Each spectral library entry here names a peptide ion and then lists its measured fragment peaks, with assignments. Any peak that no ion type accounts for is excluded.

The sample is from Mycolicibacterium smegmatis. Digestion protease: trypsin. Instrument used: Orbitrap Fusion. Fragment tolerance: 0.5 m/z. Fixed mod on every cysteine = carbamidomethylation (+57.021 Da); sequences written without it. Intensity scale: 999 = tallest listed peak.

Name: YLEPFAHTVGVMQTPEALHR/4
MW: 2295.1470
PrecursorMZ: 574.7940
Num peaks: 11
136.16 999 immonium Y
175.09 265 y1
213.26 228 y3²⁺
249.12 813 a2
277.16 415 b2
312.14 120 y2
475.28 186 a4
496.24 315 y4
722.44 822 y6
723.45 386 y6 iso1
823.51 110 y7
Estimated probability: 0.99

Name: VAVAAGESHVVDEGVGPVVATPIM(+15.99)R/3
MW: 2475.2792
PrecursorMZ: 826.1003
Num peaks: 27
143.09 191 a2
171.12 608 b2
175.06 367 y1
242.09 200 a3
270.19 371 b3
341.31 234 b4
532.36 483 y4
598.25 177 b7
633.28 760 y5
652.25 217 b14-H2O²⁺
661.37 203 b14²⁺
704.42 999 y6
705.31 292 y6 iso1
739.43 693 b16²⁺
803.38 988 y7
804.33 385 y7 iso1
822.44 224 b9
921.40 299 b10
992.54 357 a11
999.47 277 y9
1020.57 243 b11
1056.50 397 y10
1057.64 172 y10 iso1
1264.67 193 b13
1321.66 276 b14
1322.57 171 b14 iso1
1420.74 235 b15
Estimated probability: 0.99